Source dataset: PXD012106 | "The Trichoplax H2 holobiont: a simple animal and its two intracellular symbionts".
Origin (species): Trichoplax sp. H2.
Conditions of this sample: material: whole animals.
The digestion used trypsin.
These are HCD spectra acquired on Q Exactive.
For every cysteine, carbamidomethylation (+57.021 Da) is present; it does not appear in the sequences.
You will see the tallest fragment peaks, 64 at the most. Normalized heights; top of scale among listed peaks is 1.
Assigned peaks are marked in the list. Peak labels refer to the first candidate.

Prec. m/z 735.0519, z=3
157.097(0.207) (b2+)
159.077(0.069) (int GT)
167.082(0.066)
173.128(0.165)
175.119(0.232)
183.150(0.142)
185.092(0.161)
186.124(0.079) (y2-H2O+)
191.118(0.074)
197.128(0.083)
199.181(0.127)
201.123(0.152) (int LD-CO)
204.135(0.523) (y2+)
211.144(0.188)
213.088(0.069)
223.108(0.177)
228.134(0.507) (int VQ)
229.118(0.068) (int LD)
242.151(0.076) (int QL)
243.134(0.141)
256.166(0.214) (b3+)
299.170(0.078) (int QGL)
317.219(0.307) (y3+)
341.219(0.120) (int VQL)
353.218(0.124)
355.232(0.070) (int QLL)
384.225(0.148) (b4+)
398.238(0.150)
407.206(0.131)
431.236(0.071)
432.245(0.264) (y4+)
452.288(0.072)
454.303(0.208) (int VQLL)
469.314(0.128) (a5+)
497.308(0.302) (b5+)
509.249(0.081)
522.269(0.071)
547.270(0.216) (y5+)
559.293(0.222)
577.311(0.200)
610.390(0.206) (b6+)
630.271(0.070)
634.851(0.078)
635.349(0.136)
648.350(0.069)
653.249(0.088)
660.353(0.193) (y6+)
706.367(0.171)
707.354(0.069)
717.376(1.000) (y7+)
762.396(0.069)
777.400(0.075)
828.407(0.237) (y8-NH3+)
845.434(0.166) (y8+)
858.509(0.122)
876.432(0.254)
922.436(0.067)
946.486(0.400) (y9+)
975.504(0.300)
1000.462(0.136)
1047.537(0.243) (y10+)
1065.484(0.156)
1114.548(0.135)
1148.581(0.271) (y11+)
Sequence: GVVQLLGTSAETTTQGLDDLGK
Match confidence: confident, 99%
Elemental formula: C93H159N25O36; Cleavages seen: 15 of 21; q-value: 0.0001; Protein: Fructose-bisphosphate aldolase (TRIADDRAFT_38271, B3S803); Precursor neutral mass: 2202.134 Da; Order not fixed by the main ion series: G1-V2, G7-E11, G21-K22